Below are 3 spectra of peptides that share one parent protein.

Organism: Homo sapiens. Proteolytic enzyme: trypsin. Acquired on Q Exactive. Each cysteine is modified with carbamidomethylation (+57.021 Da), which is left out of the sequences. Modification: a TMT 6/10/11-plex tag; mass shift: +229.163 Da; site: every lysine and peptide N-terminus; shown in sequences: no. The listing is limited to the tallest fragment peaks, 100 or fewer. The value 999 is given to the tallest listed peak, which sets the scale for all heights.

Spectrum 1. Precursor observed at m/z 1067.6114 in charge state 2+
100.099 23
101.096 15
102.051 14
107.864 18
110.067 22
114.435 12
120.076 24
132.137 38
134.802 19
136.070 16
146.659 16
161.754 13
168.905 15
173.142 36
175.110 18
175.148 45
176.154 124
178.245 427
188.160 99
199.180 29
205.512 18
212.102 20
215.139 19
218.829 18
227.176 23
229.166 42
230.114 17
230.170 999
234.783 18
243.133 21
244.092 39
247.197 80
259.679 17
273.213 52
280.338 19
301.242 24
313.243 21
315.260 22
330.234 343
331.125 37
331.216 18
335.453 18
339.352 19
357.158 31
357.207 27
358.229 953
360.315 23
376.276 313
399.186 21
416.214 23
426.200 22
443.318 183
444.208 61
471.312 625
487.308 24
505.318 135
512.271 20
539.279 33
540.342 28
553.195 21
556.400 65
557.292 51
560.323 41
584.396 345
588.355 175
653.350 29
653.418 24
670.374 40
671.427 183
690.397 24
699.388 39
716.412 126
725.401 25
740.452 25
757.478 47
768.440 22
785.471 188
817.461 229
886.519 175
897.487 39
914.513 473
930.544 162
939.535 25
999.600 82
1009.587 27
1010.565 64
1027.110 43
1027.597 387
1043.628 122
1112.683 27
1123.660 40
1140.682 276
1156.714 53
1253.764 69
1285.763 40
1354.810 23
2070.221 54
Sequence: QLLSNELLLTQM[Oxidation]EK (0.99)
Assignments: 376.28 [y_1] | 505.32 [y_2] | 358.23 [b_1] | 471.31 [b_2] | 584.40 [b_3] | 671.43 [b_4] | 785.47 [b_5] | 914.51 [b_6] | 1027.60 [b_7] | 1140.68 [b_8] | 1253.76 [b_9] | 1354.81 [b_10] | 487.31 [y_2-H2O] | 588.36 [y_3-CH4SO] | 716.41 [y_4-CH4SO] | 817.46 [y_5-CH4SO] | 930.54 [y_6-CH4SO] | 1043.63 [y_7-CH4SO] | 1156.71 [y_8-CH4SO] | 1285.76 [y_9-CH4SO] | 653.42 [b_4-H2O] | 768.44 [b_5-NH3] | 897.49 [b_6-NH3] | 1009.59 [b_7-H2O] | 1010.57 [b_7-NH3] | 1123.66 [b_8-NH3] | 330.23 [a_1] | 443.32 [a_2] | 556.40 [a_3] | 757.48 [a_5] | 886.52 [a_6] | 999.60 [a_7] | 1112.68 [a_8] | 199.18 [int. LL-CO] | 212.10 [int. TQ-H2O] | 215.14 [int. LT] | 227.18 [int. LL] | 230.11 [int. TQ] | 243.13 [int. EL] | 244.09 [int. NE] | 331.13 [int. SNE] | 444.21 [int. LSNE] | 230.17 [intact tag]

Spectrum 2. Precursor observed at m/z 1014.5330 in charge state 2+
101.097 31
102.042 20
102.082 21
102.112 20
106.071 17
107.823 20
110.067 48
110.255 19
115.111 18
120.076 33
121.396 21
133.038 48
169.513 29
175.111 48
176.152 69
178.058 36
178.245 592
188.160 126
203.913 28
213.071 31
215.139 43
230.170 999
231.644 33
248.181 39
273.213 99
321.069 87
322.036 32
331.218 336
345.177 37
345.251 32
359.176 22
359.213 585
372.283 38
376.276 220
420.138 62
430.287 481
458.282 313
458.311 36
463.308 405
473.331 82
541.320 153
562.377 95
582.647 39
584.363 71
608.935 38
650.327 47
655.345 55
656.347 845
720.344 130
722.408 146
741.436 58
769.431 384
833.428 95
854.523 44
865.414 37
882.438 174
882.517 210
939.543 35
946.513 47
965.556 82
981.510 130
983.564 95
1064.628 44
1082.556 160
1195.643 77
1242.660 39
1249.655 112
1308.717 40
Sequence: EVM[Oxidation]DLITVCCVSK (0.99)
Assignments: 376.28 [y_1] | 463.31 [y_2] | 562.38 [y_3] | 722.41 [y_4] | 882.44 [y_5] | 981.51 [y_6] | 1082.56 [y_7] | 1195.64 [y_8] | 1308.72 [y_9] | 359.21 [b_1] | 458.28 [b_2] | 720.34 [b_4] | 833.43 [b_5] | 946.51 [b_6] | 865.41 [y_5-NH3] | 541.32 [b_3-CH4SO] | 656.35 [b_4-CH4SO] | 769.43 [b_5-CH4SO] | 882.52 [b_6-CH4SO] | 983.56 [b_7-CH4SO] | 1242.66 [b_9-CH4SO] | 331.22 [a_1] | 430.29 [a_2] | 420.14 [int. VCC] | 230.17 [intact tag]

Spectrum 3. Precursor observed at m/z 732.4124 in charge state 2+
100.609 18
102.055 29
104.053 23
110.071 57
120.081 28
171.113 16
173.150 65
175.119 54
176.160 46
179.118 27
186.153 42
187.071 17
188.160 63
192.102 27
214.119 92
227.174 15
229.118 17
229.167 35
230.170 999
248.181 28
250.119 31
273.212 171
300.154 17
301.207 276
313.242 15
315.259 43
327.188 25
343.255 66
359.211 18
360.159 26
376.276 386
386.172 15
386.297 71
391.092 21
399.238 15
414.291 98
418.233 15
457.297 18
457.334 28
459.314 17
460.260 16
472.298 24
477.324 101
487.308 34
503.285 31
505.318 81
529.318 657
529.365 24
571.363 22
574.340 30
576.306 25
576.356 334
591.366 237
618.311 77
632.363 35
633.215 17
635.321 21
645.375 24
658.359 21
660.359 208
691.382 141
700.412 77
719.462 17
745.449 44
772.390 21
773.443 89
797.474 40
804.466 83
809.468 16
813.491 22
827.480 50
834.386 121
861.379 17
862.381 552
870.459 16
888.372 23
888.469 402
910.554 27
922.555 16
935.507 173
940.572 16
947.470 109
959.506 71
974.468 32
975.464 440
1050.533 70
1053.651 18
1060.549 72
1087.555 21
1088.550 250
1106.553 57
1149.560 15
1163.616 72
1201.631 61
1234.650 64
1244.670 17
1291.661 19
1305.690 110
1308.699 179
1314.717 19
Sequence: ALDMLDAEK (0.99)
Assignments: 376.28 [y_1] | 505.32 [y_2] | 576.36 [y_3] | 691.38 [y_4] | 804.47 [y_5] | 935.51 [y_6] | 1050.53 [y_7] | 1163.62 [y_8] | 301.21 [b_1] | 414.29 [b_2] | 529.32 [b_3] | 660.36 [b_4] | 773.44 [b_5] | 888.47 [b_6] | 959.51 [b_7] | 1088.55 [b_8] | 487.31 [y_2-H2O] | 870.46 [b_6-H2O] | 273.21 [a_1] | 386.30 [a_2] | 632.36 [a_4] | 745.45 [a_5] | 1060.55 [a_8] | 187.07 [int. DA] | 229.12 [int. LD] | 300.15 [int. LDA] | 360.16 [int. LDM] | 102.06 [Imm-E] | 104.05 [Imm-M] | 230.17 [intact tag]

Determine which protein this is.
Exportin-5 (XPO5, Q9HAV4).

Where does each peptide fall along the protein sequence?
QLLSNELLLTQMEK (632-645), ALDMLDAEK (802-810), EVMDLITVCCVSK (968-980).

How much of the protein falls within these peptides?
3% of the protein: 36 of 1204 residues.